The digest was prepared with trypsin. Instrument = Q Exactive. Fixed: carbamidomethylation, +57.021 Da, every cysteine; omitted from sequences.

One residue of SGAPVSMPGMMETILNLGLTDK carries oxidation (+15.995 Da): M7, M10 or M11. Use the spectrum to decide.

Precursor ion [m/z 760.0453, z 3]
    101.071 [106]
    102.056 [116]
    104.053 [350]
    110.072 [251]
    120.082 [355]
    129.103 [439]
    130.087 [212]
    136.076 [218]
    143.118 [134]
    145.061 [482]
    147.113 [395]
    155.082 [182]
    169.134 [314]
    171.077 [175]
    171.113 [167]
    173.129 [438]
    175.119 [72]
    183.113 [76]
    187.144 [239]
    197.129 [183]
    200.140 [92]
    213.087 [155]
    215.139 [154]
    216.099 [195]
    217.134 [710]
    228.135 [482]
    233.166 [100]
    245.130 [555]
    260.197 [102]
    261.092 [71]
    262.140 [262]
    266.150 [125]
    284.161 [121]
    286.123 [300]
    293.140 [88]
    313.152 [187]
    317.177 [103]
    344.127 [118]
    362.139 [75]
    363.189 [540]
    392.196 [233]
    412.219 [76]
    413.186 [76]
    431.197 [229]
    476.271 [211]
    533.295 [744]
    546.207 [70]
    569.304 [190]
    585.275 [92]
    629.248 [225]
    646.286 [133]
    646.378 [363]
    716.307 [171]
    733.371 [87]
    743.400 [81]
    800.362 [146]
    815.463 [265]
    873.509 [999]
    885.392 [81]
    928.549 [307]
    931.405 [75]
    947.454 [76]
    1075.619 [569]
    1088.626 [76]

Site assignment: M7 (SGAPVSM[Oxidation]PGMMETILNLGLTDK). Checked against b7 at 646.286 and b9 at 800.362: M7 fits, no fit for M10. Looking at b7 at 646.286, b9 at 800.362 and b10 at 931.405, the match is with M7, not with M11.

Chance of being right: 95%
Fragment annotation: y1 at 147.113 | y2 at 262.140 | y3 at 363.189 | y4 at 476.271 | y5 at 533.295 | y6 at 646.378 | y8 at 873.509 | b2 at 145.061 | b3 at 216.099 | b4 at 313.152 | b5 at 412.219 | b7 at 646.286 | b9 at 800.362 | b10 at 931.405 | y1-H2O at 129.103 | y1-NH3 at 130.087 | y7-NH3 at 743.400 | int(PVS-H2O) at 266.150 | int(PVS) at 284.161 | int(PGM) at 286.123 | int(MET-H2O) at 344.127 | int(MET) at 362.139 | int(PVSM[Oxidation]) at 431.197 | int(PGMME) at 546.207 | int(PVSM[Oxidation]PG) at 585.275 | Imm-E at 102.056 | Imm-M at 104.053